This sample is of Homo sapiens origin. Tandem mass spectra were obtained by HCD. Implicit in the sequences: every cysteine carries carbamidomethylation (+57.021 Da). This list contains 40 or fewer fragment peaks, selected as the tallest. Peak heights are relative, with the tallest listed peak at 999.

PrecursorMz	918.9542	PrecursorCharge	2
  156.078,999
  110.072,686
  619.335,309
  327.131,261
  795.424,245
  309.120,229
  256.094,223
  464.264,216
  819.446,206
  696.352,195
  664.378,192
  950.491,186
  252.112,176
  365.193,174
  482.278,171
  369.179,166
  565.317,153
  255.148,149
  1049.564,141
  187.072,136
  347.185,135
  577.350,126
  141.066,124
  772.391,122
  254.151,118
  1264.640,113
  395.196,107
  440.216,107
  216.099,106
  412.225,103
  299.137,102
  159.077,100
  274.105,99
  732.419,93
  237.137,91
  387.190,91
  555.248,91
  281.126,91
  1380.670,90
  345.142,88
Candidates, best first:
- ADGTLDSQVMSLHNLVH [confident, 99%]
PTMs: none
Formula: C77H125N23O27S
Theoretical neutral mass: 1835.8836 Da
Mass error: +5.6 ppm
Bond coverage: 10 of 16
From protein: L-dopachrome tautomerase (DCT, P40126)
Species: Homo sapiens
Stretches of unproven order: A1-D2, G3-T4, L5-Q8, N14-L15
Peak identities: 110.072: immonium H, 156.078: y1, 159.077: a2, 187.072: b2, 216.099: a3, 237.137: y2-H2O, 252.112: internal HN, 255.148: y2, 256.094: internal DGT-H2O, 274.105: internal DGT, 327.131: b4-H2O, 345.142: b4, 365.193: internal LHN, 387.190: internal DGTL, 440.216: b5-H2O, 464.264: y4-H2O, 482.278: y4, 555.248: b6-H2O, 619.335: y5, 732.419: y6, 819.446: y7, 950.491: y8, 1049.564: y9